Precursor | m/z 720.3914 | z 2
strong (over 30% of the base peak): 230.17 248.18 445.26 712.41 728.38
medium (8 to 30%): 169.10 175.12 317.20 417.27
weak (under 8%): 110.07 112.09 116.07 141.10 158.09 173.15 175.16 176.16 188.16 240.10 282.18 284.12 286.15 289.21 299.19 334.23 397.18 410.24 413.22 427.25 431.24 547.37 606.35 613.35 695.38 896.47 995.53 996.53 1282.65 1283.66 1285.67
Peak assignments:
y_1 175.12
y_3 431.24
y_6 712.41
y_9 995.53
b_1 317.20
b_2 445.26
b_4 613.35
b_5 728.38
b_7 896.47
y_1-NH3 158.09
y_2-NH3 286.15
y_6-NH3 695.38
b_2-H2O 427.25
a_1 289.21
a_2 417.27
int. PA-CO 141.10
int. PA 169.10
int. PAL 282.18
int. PAD 284.12
int. PALQ 410.24
imm. R-NH3 112.09
intact tag 230.17
y_9+i 996.53
Proposed peptides:
- [+229.1629]-SQPADPALQQR 99%
Precursor error: -3.4 ppm; Intensity explained: 76%; Bond coverage: 7 of 10; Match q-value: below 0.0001; From protein: DUF1400 domain-containing protein (Synpcc7942_0391, Q31R96); Taxon: Synechococcus elongatus; Precursor neutral mass: 1438.768 Da

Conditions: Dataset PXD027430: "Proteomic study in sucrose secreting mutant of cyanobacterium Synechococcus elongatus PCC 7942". The sample originates from Synechococcus elongatus PCC 7942 = FACHB-805. Recorded for this sample: strain: PCC 7942. Peptides were generated by digestion with trypsin. Source instrument: Q Exactive HF.